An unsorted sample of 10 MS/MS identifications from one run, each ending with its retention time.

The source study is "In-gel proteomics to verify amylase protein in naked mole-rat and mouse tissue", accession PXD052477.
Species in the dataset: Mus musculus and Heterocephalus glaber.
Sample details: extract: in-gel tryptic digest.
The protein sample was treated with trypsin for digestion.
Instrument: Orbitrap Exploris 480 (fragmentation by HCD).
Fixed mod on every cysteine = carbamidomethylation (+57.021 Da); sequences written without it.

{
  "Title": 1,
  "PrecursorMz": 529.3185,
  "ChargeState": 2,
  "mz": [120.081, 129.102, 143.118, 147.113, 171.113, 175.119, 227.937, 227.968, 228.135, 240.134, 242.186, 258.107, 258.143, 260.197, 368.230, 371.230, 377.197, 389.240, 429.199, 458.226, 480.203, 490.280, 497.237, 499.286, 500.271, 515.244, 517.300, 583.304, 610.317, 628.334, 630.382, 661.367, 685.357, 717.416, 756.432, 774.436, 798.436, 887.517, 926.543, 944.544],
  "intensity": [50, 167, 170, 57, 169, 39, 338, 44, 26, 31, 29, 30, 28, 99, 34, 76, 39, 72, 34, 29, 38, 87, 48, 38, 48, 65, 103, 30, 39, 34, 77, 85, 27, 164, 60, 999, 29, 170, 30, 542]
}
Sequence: LGIGSLQELK
Confidence: 99%
Fragment matches:
147.113 → y1
260.197 → y2
389.240 → y3
517.300 → y4
630.382 → y5
717.416 → y6
774.436 → y7
887.517 → y8
944.544 → y9
171.113 → b2
798.436 → b8
129.102 → y1-H2O
242.186 → y2-H2O
371.230 → y3-H2O
499.286 → y4-H2O
500.271 → y4-NH3
756.432 → y7-H2O
143.118 → a2
228.135 → internal-GIG
240.134 → internal-IGS-H2O
258.107 → internal-QE
258.143 → internal-IGS
458.226 → internal-SLQE
Eluted at 41.7 min

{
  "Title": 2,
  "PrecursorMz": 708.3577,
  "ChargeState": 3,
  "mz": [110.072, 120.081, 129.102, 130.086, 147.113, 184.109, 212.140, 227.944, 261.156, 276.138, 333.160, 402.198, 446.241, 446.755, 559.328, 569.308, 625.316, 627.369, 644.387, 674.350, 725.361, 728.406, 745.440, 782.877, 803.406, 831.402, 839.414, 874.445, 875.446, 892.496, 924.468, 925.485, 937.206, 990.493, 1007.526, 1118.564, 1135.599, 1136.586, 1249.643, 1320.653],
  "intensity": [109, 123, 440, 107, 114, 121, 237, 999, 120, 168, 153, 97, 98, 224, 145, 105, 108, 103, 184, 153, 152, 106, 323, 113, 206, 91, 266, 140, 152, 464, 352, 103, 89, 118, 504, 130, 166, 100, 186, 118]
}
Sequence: M[Oxidation]KGLIDEANQDFTNRINK
Confidence: 99%
Fragment matches:
147.113 → y1
261.156 → y2
644.387 → y5
745.440 → y6
892.496 → y7
446.755 → y7++
1007.526 → y8
1135.599 → y9
1249.643 → y10
625.316 → y10++
1320.653 → y11
725.361 → y12++
782.877 → y13++
839.414 → y14++
924.468 → y16++
276.138 → b2
333.160 → b3
446.241 → b4
559.328 → b5
674.350 → b6
803.406 → b7
402.198 → b7++
874.445 → b8
129.102 → y1-H2O
130.086 → y1-NH3
627.369 → y5-NH3
728.406 → y6-NH3
990.493 → y8-NH3
1118.564 → y9-NH3
212.140 → b2-CH4SO
120.081 → immonium F
875.446 → b8 iso1
Eluted at 36.2 min

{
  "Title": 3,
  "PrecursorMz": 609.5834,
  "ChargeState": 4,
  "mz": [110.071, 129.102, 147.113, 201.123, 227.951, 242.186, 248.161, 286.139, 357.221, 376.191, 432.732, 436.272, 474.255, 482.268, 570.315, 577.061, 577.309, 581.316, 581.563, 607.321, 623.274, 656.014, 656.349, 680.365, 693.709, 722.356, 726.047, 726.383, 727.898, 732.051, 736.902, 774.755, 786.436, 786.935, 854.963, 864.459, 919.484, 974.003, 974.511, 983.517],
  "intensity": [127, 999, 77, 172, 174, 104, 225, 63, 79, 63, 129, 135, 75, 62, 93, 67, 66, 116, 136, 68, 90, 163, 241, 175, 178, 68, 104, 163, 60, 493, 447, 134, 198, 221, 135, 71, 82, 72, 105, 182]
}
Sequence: LKDLGAEHVITEEELRKPETK
Confidence: 99%
Fragment matches:
147.113 → y1
248.161 → y2
474.255 → y4
436.272 → y7++
680.365 → y11++
736.902 → y12++
786.436 → y13++
854.963 → y14++
570.315 → y14+++
919.484 → y15++
983.517 → y17++
656.014 → y17+++
693.709 → y18+++
732.051 → y19+++
774.755 → y20+++
581.316 → y20++++
242.186 → b2
864.459 → b8
432.732 → b8++
482.268 → b9++
129.102 → y1-H2O
727.898 → y12-H2O++
974.511 → y17-H2O++
286.139 → internal-DLG
110.071 → immonium H
581.563 → y20++++ iso1
656.349 → y17+++ iso1
786.935 → y13++ iso1
Eluted at 32.1 min

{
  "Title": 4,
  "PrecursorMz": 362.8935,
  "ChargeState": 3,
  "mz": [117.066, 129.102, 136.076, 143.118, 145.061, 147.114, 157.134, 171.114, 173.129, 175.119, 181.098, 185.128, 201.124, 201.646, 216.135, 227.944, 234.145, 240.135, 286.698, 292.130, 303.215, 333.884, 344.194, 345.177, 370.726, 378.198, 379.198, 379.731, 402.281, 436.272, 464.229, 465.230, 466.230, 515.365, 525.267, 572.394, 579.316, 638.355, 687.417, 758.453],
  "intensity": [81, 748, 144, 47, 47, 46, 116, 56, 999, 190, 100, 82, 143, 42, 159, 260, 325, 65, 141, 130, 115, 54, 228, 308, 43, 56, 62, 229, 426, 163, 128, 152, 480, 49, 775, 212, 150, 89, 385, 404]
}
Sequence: SKIADGIVKR
Confidence: 99%
Fragment matches:
175.119 → y1
303.215 → y2
402.281 → y3
201.646 → y3++
515.365 → y4
572.394 → y5
286.698 → y5++
687.417 → y6
758.453 → y7
379.731 → y7++
436.272 → y8++
333.884 → y9+++
216.135 → b2
370.726 → y7-H2O++
Eluted at 18.0 min

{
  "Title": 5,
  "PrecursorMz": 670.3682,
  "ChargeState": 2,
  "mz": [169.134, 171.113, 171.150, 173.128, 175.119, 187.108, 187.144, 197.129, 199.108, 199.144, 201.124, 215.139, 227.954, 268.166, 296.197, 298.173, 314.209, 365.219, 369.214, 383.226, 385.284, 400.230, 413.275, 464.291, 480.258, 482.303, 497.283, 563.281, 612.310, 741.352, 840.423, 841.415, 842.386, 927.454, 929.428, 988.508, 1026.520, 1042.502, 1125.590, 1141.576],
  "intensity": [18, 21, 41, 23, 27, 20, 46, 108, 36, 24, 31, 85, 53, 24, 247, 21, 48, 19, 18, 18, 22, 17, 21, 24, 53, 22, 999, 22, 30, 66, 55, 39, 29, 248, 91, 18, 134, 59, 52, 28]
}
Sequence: LTVVSVEDPPQR
Confidence: 99%
Fragment matches:
175.119 → y1
400.230 → y3
497.283 → y4
612.310 → y5
741.352 → y6
840.423 → y7
927.454 → y8
1026.520 → y9
1125.590 → y10
215.139 → b2
314.209 → b3
413.275 → b4
480.258 → y4-NH3
197.129 → b2-H2O
296.197 → b3-H2O
187.144 → a2
385.284 → a4
171.150 → internal-VV-CO
173.128 → internal-TV-CO
187.108 → internal-VS
199.144 → internal-VV
201.124 → internal-TV
Eluted at 33.9 min

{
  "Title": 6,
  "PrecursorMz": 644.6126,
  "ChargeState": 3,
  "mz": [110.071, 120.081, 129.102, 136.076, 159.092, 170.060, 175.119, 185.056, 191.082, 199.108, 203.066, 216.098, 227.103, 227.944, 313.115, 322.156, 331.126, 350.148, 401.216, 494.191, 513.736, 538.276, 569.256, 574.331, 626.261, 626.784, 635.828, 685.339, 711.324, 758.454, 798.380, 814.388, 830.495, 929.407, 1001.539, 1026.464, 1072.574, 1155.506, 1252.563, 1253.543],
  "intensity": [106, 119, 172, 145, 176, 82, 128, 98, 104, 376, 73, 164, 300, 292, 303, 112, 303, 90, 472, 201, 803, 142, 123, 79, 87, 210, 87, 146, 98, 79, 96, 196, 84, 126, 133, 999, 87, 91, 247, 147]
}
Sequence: DSQYWPEPDEFHPER
Confidence: 99%
Fragment matches:
175.119 → y1
401.216 → y3
538.276 → y4
685.339 → y5
814.388 → y6
929.407 → y7
1026.464 → y8
513.736 → y8++
1155.506 → y9
1252.563 → y10
626.784 → y10++
203.066 → b2
331.126 → b3
494.191 → b4
569.256 → y9-H2O++
185.056 → b2-H2O
313.115 → b3-H2O
199.108 → internal-PE-CO
216.098 → internal-SQ
227.103 → internal-PE
322.156 → internal-YW-CO
350.148 → internal-YW
626.261 → internal-PDEFH
110.071 → immonium H
120.081 → immonium F
136.076 → immonium Y
159.092 → immonium W
Eluted at 40.5 min

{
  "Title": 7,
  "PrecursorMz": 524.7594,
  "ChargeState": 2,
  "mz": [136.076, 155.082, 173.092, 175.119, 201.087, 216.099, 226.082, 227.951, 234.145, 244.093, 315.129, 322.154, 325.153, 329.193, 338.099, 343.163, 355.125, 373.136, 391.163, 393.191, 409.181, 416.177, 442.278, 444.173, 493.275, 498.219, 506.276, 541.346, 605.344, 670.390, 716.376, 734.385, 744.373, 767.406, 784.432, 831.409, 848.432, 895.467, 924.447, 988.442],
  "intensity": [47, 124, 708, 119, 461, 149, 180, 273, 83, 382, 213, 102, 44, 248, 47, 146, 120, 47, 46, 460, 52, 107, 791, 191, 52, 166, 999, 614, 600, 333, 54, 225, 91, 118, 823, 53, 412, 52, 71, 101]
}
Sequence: AENEVLAM[Oxidation]R
Confidence: 99%
Fragment matches:
175.119 → y1
322.154 → y2
393.191 → y3
506.276 → y4
605.344 → y5
734.385 → y6
848.432 → y7
201.087 → b2
315.129 → b3
444.173 → b4
329.193 → y3-CH4SO
442.278 → y4-CH4SO
541.346 → y5-CH4SO
670.390 → y6-CH4SO
716.376 → y6-H2O
784.432 → y7-CH4SO
831.409 → y7-NH3
173.092 → a2
416.177 → a4
216.099 → internal-EN-CO
226.082 → internal-EN-H2O
244.093 → internal-EN
325.153 → internal-NEV-H2O
343.163 → internal-NEV
355.125 → internal-ENE-H2O
373.136 → internal-ENE
Eluted at 20.4 min

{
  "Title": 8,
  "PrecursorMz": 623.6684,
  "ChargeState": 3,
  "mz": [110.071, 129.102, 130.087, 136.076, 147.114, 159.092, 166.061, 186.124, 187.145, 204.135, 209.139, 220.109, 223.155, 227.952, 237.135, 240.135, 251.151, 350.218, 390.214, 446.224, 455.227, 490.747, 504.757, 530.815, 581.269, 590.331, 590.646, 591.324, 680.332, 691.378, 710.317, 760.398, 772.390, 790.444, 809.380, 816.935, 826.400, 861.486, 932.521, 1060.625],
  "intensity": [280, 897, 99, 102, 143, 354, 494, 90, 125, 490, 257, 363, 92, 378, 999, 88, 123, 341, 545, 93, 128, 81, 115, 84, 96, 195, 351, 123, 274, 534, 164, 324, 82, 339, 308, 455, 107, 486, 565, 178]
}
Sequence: VHLSNEEKAAVTSLWGK
Confidence: 99%
Fragment matches:
147.114 → y1
204.135 → y2
390.214 → y3
590.331 → y5
691.378 → y6
790.444 → y7
861.486 → y8
932.521 → y9
1060.625 → y10
530.815 → y10++
760.398 → y14++
816.935 → y15++
590.646 → y16+++
237.135 → b2
350.218 → b3
680.332 → b6
809.380 → b7
504.757 → b9++
129.102 → y1-H2O
130.087 → y1-NH3
186.124 → y2-H2O
209.139 → a2
223.155 → internal-HL-CO
251.151 → internal-HL
110.071 → immonium H
159.092 → immonium W
Eluted at 38.6 min

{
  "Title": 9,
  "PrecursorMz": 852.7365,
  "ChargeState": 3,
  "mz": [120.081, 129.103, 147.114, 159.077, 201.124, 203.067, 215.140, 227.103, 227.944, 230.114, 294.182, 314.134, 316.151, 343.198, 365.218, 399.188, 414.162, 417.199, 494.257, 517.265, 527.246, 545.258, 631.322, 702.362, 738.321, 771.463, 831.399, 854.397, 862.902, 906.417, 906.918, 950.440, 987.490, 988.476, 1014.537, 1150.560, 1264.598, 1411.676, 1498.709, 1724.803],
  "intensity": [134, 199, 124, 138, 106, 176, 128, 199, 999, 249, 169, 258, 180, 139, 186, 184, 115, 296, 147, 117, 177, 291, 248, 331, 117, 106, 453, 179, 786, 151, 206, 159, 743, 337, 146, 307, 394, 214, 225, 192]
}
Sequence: SDITGALSSPESFNYGVEAHEAFK
Confidence: 99%
Fragment matches:
147.114 → y1
294.182 → y2
365.218 → y3
494.257 → y4
631.322 → y5
702.362 → y6
831.399 → y7
987.490 → y9
1150.560 → y10
1264.598 → y11
1411.676 → y12
1498.709 → y13
1724.803 → y15
862.902 → y15++
906.417 → y16++
203.067 → b2
316.151 → b3
417.199 → b4
545.258 → b6
129.103 → y1-H2O
854.397 → y15-NH3++
399.188 → b4-H2O
527.246 → b6-H2O
517.265 → a6
159.077 → internal-TG
201.124 → internal-LS
215.140 → internal-IT
227.103 → internal-PE
230.114 → internal-TGA
314.134 → internal-SPE
343.198 → internal-ITGA
120.081 → immonium F
906.918 → y16++ iso1
Eluted at 43.7 min

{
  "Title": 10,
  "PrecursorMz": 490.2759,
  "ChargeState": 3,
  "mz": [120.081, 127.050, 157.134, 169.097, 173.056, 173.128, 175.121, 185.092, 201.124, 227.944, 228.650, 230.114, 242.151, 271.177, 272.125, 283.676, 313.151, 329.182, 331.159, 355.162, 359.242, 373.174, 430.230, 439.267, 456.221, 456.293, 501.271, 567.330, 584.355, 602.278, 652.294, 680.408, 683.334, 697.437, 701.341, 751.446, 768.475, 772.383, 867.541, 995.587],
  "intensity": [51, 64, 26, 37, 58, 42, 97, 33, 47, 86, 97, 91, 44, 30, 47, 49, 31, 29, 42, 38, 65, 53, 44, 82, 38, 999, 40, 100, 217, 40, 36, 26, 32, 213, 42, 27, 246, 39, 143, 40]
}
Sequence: GDVTTQVALQPALR
Confidence: 99%
Fragment matches:
175.121 → y1
359.242 → y3
456.293 → y4
228.650 → y4++
584.355 → y5
697.437 → y6
768.475 → y7
867.541 → y8
995.587 → y9
173.056 → b2
272.125 → b3
373.174 → b4
602.278 → b6
701.341 → b7
772.383 → b8
271.177 → y2-NH3
439.267 → y4-NH3
567.330 → y5-NH3
680.408 → y6-NH3
751.446 → y7-NH3
355.162 → b4-H2O
683.334 → b7-H2O
169.097 → internal-PA
173.128 → internal-VT-CO
201.124 → internal-VT
230.114 → internal-TQ
242.151 → internal-LQ
313.151 → internal-TTQ-H2O
329.182 → internal-TQV
331.159 → internal-TTQ
430.230 → internal-VTTQ
Eluted at 38.8 min